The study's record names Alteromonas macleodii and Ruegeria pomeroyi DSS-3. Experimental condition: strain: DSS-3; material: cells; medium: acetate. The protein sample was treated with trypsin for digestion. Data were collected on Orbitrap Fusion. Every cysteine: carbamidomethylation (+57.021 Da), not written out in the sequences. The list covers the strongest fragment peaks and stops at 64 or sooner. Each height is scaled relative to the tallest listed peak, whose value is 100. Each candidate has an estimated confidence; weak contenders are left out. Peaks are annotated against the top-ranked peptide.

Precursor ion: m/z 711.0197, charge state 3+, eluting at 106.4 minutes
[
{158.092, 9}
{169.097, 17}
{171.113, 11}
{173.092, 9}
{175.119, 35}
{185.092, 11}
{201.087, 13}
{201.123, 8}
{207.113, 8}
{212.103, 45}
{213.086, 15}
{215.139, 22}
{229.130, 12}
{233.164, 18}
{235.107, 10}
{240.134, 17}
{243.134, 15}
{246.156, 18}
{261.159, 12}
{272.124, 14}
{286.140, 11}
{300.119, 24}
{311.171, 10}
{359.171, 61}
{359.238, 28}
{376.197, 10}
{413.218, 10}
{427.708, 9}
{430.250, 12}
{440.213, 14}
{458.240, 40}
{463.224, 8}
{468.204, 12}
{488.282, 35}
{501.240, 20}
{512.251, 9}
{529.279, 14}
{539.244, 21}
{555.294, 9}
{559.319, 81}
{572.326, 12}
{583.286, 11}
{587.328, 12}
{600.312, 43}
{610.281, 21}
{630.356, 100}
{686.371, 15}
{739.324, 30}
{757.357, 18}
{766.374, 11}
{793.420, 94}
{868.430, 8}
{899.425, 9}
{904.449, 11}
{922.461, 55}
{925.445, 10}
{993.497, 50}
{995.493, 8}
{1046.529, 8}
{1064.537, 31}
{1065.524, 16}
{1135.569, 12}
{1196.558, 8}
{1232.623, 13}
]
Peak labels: y1-NH3+ (158.09); internal AP (169.10); internal AE-CO (173.09); y1+ (175.12); internal SP (185.09); internal AE (201.09); internal YA-CO (207.11); internal PN (212.10); internal PD (213.09); internal EI-CO (215.14); y2-NH3+ (229.13); internal YA (235.11); b3+ (240.13); internal EI (243.13); y2+ (246.16); internal AAE (272.12); internal PDS (300.12); internal PAAA (311.17); internal PNF (359.17); y3+ (359.24); internal PAAAE (440.21); internal PNFV (458.24); y4+ (488.28); b5+ (501.24); internal PDSPAA (539.24); internal PNFVP (555.29); y5+ (559.32); b6-NH3+ (583.29); b6+ (600.31); y6+ (630.36); y15++ (766.37); y7+ (793.42); b9+ (899.43); y8-H2O+ (904.45); y8+ (922.46); y9+ (993.50); y10-H2O+ (1046.53); y10+ (1064.54); y11+ (1135.57); y12+ (1232.62)
Match: AAPNFVPDSPAAAEYAAEIAR (high)
Mods: none | Theoretical neutral mass: 2130.0382 Da | Share of listed intensity explained: 78% | Protein: Tol-Pal system protein TolB (tolB, Q5LNU4) | Taxon: Ruegeria pomeroyi | Observed mass: 2130.037 Da | Order not fixed by the main ion series: A1-P3, N4-F5, P7-S9